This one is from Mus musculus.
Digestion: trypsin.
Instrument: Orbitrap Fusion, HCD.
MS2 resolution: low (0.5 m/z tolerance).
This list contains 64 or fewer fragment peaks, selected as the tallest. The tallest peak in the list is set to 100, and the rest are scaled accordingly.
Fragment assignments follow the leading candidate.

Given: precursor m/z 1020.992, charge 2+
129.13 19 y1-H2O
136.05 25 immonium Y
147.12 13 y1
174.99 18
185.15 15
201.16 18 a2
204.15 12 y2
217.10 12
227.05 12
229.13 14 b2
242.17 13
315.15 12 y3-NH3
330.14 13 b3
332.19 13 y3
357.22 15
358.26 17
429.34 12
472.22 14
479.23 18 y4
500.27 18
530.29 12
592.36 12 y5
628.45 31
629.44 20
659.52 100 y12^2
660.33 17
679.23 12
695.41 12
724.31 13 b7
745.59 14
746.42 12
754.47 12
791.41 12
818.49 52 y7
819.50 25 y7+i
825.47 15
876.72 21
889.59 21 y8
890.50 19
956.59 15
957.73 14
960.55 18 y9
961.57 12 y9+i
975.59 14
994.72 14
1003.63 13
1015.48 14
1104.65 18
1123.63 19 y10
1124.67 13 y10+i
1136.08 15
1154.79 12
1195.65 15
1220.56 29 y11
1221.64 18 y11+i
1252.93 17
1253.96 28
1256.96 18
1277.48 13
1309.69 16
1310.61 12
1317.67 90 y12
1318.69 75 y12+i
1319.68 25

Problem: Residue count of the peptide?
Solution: Peptide length = 19 residues.

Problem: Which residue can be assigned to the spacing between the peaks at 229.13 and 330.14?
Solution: Observed 101.01, residue mass 101.05, matched to threonine (T).

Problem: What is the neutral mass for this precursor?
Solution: 2039.969 Da, the result of (m/z minus 1.00728) times 2.

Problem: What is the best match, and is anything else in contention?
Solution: {"LDTFCGSPPYAAPELFQGK": "99%"}

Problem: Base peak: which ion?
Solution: m/z: 659.52 | Ion: y12^2 | Description: the last 12 residues (PPYAAPELFQGK), charge 2+

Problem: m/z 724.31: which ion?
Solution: The identity of the m/z 724.31 peak is b7: the first 7 residues (LDTFCGS), charge 1+.

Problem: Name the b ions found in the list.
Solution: b2, b3 and b7.